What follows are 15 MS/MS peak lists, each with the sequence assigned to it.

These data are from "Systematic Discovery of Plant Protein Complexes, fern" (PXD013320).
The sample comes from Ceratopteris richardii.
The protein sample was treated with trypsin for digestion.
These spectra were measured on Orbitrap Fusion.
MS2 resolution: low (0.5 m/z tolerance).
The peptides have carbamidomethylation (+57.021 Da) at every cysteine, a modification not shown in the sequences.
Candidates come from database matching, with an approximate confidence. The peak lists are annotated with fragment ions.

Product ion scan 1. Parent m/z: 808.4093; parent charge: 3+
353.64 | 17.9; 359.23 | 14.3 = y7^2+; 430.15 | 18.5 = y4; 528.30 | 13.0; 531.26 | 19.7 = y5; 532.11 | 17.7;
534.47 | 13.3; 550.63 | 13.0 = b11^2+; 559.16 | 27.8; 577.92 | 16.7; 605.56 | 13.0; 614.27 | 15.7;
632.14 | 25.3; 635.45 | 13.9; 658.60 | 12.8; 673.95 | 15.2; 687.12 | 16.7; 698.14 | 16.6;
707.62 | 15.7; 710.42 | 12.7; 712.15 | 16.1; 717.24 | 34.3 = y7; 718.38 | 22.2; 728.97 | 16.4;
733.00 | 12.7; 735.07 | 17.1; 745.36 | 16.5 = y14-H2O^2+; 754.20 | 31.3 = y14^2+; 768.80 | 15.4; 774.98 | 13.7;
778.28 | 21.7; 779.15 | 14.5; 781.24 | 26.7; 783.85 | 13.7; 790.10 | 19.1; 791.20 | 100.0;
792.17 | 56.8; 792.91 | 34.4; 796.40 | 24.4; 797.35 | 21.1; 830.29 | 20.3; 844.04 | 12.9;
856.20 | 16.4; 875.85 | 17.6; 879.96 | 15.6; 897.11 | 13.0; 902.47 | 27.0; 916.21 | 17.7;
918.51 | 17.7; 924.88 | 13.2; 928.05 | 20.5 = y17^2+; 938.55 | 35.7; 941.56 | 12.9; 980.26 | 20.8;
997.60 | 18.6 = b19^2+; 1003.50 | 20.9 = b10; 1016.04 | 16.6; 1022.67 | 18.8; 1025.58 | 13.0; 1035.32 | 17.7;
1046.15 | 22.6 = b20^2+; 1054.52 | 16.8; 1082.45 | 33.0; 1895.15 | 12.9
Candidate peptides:
  DAGLLVSFISPEAENYSVTPASR | 0.90

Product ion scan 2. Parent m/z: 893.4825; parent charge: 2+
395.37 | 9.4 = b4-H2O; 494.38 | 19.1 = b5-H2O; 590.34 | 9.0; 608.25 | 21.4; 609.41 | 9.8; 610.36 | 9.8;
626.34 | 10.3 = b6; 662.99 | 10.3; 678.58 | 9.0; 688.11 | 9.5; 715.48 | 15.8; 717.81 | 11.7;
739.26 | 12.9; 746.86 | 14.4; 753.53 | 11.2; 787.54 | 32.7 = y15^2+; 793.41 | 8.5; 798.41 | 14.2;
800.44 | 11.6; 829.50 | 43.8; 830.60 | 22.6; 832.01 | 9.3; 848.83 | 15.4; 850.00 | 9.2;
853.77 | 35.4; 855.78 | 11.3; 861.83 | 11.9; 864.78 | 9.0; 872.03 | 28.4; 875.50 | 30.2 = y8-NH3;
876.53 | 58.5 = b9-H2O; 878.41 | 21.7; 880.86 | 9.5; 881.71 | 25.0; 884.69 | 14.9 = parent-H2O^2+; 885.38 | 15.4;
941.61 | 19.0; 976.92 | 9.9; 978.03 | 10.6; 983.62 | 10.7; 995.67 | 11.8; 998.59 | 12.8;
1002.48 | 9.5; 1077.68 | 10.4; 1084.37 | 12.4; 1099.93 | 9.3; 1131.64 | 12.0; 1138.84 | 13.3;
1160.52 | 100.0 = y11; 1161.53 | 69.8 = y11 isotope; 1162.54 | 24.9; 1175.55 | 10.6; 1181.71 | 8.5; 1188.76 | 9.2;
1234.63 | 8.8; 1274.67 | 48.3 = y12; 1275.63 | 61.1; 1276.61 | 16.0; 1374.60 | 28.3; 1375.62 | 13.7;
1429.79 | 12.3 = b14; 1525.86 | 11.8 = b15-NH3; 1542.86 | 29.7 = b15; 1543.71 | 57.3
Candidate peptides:
  LVTVVNPGNPSGMYIPK | 0.90

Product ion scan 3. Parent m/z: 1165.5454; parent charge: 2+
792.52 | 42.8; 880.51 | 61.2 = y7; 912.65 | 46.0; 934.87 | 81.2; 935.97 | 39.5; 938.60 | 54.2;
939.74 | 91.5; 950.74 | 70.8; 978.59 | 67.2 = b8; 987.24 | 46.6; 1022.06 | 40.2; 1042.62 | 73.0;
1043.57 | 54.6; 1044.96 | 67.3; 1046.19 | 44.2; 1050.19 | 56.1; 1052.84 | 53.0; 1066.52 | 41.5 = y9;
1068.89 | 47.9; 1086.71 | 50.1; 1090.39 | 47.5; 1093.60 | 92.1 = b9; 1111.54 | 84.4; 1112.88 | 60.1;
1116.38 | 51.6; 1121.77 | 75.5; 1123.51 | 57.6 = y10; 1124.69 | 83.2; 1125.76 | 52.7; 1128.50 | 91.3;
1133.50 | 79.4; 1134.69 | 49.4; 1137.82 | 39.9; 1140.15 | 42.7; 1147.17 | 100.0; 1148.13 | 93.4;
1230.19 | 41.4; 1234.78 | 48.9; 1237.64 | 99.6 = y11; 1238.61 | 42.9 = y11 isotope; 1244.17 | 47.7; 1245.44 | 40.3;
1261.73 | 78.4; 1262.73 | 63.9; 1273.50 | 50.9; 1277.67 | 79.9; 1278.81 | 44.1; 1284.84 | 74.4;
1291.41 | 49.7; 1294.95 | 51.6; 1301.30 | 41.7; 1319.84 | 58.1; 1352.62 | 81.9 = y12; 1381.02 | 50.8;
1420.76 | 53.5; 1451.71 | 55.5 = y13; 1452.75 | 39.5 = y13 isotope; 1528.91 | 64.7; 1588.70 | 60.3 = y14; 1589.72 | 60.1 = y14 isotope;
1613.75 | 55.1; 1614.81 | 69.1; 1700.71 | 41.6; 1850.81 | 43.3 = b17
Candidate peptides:
  WQDAIQHVDNGGESIAEFWK | 0.90

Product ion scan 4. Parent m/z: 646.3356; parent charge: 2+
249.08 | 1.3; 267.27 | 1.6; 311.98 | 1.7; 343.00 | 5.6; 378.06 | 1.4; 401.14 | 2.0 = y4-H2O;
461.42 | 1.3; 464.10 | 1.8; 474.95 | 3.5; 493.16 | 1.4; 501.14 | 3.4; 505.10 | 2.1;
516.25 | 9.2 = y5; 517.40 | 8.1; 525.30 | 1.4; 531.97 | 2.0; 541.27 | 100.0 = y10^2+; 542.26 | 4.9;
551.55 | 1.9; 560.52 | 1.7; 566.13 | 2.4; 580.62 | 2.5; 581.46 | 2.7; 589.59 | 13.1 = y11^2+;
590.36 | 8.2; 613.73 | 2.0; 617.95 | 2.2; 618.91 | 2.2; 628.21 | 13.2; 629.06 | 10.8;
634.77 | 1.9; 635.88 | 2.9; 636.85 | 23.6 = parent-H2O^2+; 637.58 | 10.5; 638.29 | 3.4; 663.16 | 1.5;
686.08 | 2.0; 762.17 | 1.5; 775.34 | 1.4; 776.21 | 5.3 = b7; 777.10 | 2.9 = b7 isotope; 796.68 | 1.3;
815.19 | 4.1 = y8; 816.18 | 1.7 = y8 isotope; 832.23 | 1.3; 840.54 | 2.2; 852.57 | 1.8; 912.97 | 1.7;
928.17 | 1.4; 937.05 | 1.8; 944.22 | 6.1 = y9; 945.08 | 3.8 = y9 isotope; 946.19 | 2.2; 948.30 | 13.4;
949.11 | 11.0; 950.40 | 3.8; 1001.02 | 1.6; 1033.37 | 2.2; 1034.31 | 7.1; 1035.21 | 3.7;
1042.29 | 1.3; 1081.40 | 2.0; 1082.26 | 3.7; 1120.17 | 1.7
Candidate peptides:
  IPHEEGIPQGSK | 0.99

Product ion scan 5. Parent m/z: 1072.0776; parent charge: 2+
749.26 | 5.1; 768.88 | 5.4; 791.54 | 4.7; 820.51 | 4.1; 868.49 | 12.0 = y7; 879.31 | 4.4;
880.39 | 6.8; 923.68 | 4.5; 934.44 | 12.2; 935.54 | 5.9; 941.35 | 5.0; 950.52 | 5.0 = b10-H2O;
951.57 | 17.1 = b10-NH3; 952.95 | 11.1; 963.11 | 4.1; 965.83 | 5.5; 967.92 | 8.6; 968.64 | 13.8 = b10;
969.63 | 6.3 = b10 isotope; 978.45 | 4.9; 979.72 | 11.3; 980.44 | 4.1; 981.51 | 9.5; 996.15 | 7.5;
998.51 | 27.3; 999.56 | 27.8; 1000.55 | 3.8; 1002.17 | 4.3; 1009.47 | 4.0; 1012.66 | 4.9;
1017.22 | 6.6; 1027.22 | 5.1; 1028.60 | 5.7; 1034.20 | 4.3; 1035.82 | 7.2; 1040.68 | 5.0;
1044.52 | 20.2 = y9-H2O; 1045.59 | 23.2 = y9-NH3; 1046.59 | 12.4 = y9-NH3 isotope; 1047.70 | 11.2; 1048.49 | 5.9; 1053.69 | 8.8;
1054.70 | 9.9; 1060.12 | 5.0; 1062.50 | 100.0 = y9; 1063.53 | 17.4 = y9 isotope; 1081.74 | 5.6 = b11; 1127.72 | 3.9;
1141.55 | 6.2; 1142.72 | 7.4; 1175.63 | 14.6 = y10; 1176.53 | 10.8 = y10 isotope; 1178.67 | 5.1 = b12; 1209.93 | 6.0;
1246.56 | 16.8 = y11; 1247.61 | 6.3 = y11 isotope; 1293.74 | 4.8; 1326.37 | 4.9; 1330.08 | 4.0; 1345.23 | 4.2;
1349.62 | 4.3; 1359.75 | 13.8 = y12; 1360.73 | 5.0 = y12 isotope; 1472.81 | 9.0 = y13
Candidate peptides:
  TDGGLNLLLALPPAQM[+15.9949]DLFK | 0.90

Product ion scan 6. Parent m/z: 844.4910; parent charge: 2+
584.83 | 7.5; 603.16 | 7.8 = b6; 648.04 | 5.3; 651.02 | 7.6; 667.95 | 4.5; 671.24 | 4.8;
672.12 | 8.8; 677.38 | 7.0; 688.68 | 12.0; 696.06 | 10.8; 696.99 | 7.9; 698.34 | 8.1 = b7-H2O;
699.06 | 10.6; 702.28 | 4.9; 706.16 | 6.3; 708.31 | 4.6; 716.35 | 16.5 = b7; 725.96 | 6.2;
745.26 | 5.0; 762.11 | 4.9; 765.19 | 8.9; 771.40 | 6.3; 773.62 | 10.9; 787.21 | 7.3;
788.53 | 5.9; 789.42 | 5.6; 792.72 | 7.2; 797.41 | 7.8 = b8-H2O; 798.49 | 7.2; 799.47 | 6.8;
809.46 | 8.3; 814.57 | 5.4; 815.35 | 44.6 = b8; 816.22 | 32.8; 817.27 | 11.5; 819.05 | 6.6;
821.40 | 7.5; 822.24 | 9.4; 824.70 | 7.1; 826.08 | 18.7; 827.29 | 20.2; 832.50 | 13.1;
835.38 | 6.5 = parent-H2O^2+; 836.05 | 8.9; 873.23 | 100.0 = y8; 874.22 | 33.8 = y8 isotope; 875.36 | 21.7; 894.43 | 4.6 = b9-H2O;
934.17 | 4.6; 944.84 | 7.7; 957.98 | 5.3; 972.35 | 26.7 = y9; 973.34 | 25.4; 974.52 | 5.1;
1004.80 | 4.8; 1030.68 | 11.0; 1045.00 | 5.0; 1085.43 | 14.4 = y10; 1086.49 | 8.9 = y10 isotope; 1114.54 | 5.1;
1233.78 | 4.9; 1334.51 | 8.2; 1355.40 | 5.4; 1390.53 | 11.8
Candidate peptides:
  GALITFLVPQTTLSAR | 0.90

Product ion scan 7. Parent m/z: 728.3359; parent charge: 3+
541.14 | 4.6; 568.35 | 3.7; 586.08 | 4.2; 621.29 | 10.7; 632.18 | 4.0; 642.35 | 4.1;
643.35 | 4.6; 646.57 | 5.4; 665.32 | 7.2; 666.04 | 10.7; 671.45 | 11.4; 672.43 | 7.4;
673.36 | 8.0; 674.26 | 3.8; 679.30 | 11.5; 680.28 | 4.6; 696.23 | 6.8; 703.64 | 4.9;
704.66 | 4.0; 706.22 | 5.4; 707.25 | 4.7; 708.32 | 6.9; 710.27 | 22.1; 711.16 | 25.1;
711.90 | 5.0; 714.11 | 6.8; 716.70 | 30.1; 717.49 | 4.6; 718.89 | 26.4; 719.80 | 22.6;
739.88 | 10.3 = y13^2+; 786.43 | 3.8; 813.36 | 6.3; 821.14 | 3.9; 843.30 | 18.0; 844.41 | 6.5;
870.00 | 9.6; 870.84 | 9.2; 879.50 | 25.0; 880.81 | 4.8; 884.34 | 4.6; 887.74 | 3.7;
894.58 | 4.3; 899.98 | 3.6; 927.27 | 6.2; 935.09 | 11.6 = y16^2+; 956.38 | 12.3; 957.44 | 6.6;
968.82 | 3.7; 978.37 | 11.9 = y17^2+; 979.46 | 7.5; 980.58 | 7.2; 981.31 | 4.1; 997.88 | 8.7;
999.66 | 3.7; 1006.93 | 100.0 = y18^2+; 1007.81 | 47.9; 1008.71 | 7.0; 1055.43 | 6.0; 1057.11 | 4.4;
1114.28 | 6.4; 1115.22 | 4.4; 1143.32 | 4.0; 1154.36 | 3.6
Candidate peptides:
  GIGSENFSMVAEEDADDLRK | 0.90

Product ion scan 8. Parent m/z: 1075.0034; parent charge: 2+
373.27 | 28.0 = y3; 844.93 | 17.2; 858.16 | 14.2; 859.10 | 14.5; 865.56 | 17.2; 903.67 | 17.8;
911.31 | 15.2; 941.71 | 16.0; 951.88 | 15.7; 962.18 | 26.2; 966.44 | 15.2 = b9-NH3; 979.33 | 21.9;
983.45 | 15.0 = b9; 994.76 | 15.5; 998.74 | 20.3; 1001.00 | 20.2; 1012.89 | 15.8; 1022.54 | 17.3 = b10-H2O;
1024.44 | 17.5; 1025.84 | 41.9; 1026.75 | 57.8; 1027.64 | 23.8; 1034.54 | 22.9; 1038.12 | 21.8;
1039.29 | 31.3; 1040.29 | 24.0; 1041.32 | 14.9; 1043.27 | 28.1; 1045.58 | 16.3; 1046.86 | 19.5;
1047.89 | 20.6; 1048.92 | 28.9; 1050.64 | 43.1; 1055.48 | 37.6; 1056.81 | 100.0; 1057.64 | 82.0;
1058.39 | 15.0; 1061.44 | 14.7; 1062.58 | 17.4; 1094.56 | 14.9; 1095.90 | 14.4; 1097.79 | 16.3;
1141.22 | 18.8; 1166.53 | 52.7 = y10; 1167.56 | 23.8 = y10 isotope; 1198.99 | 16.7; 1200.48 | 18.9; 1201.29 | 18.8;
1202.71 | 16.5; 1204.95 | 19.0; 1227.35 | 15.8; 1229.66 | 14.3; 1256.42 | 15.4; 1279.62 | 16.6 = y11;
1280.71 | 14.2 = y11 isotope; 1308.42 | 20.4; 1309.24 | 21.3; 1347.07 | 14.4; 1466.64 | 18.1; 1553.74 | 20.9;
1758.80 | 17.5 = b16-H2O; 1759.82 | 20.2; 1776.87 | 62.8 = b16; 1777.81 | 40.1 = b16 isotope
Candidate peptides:
  GSFTQYDALGNAM[+15.9949]QYIPTR | 0.90

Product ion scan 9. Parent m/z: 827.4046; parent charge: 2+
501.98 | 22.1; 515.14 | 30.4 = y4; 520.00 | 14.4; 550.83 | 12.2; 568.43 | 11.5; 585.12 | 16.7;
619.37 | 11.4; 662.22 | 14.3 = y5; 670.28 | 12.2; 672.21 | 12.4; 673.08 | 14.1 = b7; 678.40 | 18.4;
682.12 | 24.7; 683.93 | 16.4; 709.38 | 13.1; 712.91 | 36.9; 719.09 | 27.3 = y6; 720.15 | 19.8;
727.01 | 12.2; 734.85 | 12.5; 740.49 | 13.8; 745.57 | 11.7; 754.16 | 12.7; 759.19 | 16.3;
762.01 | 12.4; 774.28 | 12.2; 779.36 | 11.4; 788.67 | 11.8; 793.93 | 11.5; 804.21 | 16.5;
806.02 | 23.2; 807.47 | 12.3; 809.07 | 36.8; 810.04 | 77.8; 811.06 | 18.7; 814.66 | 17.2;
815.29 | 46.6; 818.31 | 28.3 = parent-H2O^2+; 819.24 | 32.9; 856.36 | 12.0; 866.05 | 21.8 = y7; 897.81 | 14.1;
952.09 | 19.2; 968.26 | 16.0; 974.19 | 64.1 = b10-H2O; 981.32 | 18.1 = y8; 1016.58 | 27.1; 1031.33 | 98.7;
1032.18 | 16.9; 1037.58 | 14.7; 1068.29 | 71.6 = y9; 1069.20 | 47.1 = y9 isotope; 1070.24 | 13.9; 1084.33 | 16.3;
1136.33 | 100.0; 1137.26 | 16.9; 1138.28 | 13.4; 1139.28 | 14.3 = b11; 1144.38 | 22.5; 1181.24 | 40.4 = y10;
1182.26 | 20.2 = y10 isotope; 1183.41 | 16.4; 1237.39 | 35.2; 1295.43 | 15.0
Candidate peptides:
  SSGQIISDFGFGPWR | 0.99

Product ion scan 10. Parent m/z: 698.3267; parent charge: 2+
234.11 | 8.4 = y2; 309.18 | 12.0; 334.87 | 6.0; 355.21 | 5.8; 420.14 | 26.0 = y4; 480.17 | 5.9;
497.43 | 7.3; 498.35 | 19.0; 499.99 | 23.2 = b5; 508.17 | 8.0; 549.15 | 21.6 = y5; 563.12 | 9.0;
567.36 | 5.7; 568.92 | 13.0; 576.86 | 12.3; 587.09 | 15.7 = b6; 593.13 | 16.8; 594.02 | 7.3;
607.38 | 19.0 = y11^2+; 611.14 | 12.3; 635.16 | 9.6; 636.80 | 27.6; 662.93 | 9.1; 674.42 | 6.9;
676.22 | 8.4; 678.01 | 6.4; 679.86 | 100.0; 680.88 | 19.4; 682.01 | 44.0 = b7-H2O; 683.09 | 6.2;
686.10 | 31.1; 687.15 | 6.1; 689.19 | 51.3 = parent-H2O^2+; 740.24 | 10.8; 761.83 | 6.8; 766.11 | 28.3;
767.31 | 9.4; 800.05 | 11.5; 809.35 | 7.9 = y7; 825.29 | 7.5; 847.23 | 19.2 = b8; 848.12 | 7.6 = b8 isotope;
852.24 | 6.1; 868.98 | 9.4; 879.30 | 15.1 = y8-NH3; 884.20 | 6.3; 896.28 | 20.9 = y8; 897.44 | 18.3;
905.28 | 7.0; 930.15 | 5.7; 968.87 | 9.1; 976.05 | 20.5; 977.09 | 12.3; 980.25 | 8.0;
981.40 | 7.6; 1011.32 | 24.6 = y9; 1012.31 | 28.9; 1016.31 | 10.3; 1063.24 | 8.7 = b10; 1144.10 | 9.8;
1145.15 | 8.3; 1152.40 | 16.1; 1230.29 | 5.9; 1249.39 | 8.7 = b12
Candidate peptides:
  [-17.0265]-QAAMDSLFESVSK | 0.99

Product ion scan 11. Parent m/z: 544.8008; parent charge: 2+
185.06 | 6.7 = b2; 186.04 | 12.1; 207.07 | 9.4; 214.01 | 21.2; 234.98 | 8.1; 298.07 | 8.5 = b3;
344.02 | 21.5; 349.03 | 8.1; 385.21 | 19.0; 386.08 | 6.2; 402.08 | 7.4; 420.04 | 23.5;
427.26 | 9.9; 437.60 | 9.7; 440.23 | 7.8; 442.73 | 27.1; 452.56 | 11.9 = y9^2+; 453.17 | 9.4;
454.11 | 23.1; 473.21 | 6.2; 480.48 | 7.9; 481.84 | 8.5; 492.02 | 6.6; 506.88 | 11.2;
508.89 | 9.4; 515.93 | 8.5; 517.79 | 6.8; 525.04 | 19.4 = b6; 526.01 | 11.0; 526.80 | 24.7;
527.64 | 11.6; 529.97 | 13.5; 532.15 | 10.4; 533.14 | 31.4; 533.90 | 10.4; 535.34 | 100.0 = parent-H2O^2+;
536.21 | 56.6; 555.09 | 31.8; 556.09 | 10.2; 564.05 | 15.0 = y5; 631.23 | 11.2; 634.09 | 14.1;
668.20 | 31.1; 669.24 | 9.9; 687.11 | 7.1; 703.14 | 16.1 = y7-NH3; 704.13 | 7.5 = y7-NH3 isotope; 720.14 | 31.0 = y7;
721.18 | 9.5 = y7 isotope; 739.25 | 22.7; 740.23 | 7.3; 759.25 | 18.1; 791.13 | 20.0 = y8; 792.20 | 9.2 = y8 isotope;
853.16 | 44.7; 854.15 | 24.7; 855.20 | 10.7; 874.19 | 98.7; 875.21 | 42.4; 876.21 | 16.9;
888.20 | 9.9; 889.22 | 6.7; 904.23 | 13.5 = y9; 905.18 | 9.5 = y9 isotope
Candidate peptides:
  ALLAGVSNSEK | 0.90

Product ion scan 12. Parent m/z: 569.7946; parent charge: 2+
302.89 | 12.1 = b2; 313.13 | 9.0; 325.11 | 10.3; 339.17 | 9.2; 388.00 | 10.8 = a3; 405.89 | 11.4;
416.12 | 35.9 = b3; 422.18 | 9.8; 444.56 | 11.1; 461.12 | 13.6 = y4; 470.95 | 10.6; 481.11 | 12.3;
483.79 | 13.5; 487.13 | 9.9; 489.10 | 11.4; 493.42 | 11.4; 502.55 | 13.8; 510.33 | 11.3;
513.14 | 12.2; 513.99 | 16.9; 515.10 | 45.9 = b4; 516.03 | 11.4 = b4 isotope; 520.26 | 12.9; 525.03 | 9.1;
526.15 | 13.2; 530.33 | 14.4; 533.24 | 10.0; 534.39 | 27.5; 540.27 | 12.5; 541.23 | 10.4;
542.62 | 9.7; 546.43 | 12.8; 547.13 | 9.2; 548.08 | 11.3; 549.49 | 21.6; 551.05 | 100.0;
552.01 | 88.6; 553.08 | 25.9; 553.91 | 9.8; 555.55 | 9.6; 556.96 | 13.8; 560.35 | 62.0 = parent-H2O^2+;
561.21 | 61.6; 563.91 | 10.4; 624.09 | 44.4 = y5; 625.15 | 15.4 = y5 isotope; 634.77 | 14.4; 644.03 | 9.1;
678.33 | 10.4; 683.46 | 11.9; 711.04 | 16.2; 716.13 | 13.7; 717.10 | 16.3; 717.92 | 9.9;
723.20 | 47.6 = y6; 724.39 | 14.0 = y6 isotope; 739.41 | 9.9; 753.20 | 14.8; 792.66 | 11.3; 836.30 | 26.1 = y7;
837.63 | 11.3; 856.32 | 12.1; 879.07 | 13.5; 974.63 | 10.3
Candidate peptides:
  [+42.0106]-MEIVYNSIK | 0.99

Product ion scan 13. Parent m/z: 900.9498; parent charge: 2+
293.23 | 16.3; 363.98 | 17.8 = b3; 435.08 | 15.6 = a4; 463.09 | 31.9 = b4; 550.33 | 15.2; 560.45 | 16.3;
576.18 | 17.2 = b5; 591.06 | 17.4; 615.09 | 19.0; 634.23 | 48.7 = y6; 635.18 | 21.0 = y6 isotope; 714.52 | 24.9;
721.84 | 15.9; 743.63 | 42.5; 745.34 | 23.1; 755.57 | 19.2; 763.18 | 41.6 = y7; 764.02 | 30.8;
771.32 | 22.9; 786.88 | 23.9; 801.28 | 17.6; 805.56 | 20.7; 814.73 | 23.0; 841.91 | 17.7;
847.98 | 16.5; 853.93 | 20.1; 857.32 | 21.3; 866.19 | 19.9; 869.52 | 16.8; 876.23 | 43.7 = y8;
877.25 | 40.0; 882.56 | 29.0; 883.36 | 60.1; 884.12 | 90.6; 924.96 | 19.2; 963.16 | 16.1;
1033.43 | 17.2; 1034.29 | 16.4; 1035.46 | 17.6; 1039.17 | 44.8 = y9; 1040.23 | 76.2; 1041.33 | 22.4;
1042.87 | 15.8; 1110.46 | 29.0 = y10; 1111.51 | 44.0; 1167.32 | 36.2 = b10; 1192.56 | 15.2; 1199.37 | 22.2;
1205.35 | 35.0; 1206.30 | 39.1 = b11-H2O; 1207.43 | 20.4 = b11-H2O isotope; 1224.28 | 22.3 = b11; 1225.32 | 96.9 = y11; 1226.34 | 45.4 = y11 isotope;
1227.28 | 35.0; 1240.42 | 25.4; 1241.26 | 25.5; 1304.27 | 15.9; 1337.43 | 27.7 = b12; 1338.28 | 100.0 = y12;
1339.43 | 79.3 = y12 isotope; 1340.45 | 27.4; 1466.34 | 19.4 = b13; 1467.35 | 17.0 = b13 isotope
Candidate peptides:
  YEAVIDAYLEGLETSK | 0.99

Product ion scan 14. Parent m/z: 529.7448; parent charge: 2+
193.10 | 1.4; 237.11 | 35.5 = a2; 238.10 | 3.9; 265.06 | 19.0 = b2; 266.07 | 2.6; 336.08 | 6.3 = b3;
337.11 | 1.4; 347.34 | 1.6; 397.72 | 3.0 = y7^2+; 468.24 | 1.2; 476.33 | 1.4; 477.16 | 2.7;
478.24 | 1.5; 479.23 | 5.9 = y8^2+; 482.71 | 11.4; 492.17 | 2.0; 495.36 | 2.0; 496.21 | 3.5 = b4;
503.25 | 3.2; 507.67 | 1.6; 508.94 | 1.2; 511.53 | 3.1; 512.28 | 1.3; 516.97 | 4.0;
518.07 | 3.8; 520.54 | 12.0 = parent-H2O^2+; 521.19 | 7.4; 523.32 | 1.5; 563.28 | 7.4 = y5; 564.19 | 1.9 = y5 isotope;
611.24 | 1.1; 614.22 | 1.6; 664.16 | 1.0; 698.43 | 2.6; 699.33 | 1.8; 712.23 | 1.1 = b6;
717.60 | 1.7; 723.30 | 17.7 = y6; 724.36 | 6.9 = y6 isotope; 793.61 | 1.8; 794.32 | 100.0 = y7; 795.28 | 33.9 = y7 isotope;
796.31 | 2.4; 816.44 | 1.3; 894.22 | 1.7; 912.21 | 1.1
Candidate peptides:
  TYACSETVK | 0.99

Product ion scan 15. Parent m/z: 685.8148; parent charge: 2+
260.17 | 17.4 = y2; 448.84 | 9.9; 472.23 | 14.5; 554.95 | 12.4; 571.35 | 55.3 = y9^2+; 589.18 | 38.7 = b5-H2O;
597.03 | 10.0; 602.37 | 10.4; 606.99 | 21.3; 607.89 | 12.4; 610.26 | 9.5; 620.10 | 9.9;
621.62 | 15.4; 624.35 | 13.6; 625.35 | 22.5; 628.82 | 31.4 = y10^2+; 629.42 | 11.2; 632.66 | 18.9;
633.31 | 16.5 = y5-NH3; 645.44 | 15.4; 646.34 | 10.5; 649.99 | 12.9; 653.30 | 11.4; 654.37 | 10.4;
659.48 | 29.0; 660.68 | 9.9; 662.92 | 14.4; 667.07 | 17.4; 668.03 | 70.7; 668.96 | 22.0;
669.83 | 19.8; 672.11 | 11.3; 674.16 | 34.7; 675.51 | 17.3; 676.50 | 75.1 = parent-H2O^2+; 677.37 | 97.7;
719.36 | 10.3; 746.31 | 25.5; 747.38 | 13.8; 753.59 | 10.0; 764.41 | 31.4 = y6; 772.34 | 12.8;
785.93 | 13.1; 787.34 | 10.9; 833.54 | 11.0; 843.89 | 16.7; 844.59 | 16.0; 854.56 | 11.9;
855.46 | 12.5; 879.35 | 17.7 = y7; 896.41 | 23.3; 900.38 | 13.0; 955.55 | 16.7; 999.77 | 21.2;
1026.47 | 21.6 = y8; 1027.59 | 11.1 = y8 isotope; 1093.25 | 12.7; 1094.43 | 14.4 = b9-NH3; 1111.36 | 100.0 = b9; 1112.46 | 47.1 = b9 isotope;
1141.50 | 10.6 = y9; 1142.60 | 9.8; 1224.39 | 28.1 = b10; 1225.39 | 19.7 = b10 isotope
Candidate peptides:
  NDDFDNFKDIK | 0.99